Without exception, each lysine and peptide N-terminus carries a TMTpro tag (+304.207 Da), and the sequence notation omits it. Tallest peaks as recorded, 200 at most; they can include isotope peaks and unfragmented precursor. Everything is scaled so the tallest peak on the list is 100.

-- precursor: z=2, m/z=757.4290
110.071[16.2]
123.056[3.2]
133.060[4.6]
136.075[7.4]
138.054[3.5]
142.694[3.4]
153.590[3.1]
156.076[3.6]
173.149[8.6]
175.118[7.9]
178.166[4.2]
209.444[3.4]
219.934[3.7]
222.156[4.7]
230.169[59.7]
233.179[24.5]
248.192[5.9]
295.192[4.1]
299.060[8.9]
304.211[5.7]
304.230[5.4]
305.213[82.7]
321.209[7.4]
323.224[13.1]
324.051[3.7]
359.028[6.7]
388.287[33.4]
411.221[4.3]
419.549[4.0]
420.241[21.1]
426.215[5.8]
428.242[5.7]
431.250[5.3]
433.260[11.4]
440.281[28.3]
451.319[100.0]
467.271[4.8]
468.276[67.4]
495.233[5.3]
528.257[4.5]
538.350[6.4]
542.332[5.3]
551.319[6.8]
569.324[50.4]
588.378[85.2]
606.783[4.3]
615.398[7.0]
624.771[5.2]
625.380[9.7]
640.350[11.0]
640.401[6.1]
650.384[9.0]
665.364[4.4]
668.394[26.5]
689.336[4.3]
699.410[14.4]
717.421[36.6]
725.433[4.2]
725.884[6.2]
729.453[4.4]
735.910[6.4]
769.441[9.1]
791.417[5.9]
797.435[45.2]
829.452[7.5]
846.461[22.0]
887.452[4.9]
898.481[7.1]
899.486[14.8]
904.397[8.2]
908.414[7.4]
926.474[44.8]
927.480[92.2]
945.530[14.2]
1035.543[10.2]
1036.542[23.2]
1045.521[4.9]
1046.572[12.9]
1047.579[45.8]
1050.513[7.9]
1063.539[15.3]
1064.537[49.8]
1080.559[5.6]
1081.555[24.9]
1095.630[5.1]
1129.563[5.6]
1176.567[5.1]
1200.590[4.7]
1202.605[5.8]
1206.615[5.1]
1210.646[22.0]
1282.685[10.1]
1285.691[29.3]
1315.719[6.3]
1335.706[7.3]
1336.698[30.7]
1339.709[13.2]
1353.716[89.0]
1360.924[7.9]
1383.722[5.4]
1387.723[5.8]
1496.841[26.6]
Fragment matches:
| m/z | ion |
|---|---|
| 110.071 | immonium H |
| 136.075 | immonium Y |
| 305.213 | whole tag |
| 440.281 | a1 |
| 451.319 | y1 |
| 468.276 | b1 |
| 551.319 | b2-H2O |
| 569.324 | b2 |
| 588.378 | y2 |
| 640.401 | a3 |
| 650.384 | b3-H2O |
| 668.394 | b3 |
| 699.410 | y3-H2O |
| 717.421 | y3 |
| 769.441 | a4 |
| 797.435 | b4 |
| 846.461 | y4 |
| 898.481 | a5 |
| 926.474 | b5 |
| 945.530 | y5 |
| 1035.543 | a6 |
| 1045.521 | b6-H2O |
| 1046.572 | y6 |
| 1063.539 | b6 |
ID: YTVEEHK
Est. probability: 99%
Could also be: none close
Precursor error: +0.1 ppm; Explained intensity: 43%; Backbone bonds with an ion: 6 of 6; Protein's organism: Mus musculus; Precursor neutral mass: 1512.843 Da; Residues whose order the peaks leave open: none

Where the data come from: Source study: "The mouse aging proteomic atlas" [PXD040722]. Organism: Mus musculus. Experimental condition: strain: C57BL/6J; genotype: wild type; mixed in run: ages 6, 15, 24 and 30 months. Cleavage enzyme: trypsin. Instrument for these spectra: Orbitrap Fusion Lumos.